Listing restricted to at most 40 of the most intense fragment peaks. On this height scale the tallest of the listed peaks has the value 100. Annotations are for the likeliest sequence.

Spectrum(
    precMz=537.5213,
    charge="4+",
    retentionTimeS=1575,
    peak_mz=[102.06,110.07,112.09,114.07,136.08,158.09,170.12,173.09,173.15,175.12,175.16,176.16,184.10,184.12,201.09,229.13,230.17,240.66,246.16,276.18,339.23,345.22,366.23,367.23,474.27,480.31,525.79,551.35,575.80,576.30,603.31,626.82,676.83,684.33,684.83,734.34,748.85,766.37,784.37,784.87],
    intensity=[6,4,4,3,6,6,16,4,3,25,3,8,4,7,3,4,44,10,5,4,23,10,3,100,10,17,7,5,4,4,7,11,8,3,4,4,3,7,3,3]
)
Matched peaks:
- 175.12: y1 +R
- 246.16: y2 +A
- 345.22: y3 +V
- 474.27: y4 +E
- 603.31: y5 +E
- 766.37: y6 +Y
- 575.80: y8^2 +RK(succ)
- 676.83: y10^2 +SD
- 734.34: y11^2 +D
- 367.23: b1 +(tmt)-H
- 184.12: b1^2
- 480.31: b2 +I
- 240.66: b2^2
- 551.35: b3 +A
- 276.18: b3^2
- 158.09: y1-NH3
- 229.13: y2-NH3
- 339.23: a1
- 173.09: internal AE-CO
- 201.09: internal AE
- 102.06: Imm-E
- 110.07: Imm-H
- 112.09: Imm-R-NH3
- 136.08: Imm-Y
- 230.17: cleaved tag
- 576.30: y8^2 13C
Candidate: (tmt)-HIAEDSDRK(succ)YEEVAR
Est. probability: 80%
Next best: something else (confidence 20%)
Precursor neutral mass: 2146.056 Da

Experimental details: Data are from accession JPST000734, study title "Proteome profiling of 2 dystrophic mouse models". Organism of origin: Mus musculus. The protein sample was treated with trypsin for digestion. MS instrument: Q Exactive | fragmentation: HCD.